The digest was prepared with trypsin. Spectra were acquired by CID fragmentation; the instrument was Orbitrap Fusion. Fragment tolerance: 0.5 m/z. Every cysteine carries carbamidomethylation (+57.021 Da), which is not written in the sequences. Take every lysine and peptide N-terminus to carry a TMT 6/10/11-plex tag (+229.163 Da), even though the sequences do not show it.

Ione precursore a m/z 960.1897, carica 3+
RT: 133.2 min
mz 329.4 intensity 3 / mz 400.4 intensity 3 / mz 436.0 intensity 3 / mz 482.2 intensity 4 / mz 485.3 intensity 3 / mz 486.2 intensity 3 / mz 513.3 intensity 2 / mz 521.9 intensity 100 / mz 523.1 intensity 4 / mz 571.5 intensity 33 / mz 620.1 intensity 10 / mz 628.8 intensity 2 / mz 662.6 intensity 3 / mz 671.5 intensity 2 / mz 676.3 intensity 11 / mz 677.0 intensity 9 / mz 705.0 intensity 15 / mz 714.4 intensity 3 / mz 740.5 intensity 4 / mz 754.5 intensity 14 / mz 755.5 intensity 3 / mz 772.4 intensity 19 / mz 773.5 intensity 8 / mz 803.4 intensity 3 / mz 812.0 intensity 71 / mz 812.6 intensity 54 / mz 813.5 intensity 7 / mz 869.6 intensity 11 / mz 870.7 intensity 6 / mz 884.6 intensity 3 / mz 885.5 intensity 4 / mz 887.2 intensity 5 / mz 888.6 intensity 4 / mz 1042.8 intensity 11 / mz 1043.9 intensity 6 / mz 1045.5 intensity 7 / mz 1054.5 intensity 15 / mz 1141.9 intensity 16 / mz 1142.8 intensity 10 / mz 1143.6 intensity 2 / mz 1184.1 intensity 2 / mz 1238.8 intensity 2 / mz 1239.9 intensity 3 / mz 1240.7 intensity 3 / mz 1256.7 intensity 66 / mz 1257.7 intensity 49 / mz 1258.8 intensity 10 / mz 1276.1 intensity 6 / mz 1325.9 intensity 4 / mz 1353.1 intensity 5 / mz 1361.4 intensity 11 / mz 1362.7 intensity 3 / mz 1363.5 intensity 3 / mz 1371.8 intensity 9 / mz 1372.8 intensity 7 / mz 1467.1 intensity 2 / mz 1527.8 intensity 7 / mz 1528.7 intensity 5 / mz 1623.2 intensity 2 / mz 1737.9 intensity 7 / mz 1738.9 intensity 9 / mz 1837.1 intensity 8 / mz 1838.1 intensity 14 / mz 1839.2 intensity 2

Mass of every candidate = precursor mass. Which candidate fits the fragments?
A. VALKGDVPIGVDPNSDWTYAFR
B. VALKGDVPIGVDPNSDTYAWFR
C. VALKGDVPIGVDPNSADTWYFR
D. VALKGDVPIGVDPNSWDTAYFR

The peptide is VALKGDVPIGVDPNSADTWYFR (C).

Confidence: very strong
Ion assignments: {"b1": 329.4, "b2": 400.4, "b4^2": 436.0, "y3": 485.3, "b6^2": 521.9, "b7^2": 571.5, "b8^2": 620.1, "y4": 671.5, "b9^2": 676.3, "b10^2": 705.0, "y5-H2O or b11^2": 754.5, "y5": 772.4, "y5 isotope": 773.5, "b12^2": 812.0, "y15^2": 869.6, "b6": 1042.8, "b6 isotope": 1043.9, "y8": 1045.5, "b17^2": 1054.5, "b7": 1141.9, "b7 isotope": 1142.8, "b8": 1238.8, "y10": 1256.7, "y10 isotope": 1257.7, "b21^2": 1353.1, "y11": 1371.8, "y11 isotope": 1372.8, "y13": 1527.8, "y13 isotope": 1528.7, "b12": 1623.2, "y15": 1737.9, "y15 isotope": 1738.9, "y16": 1837.1}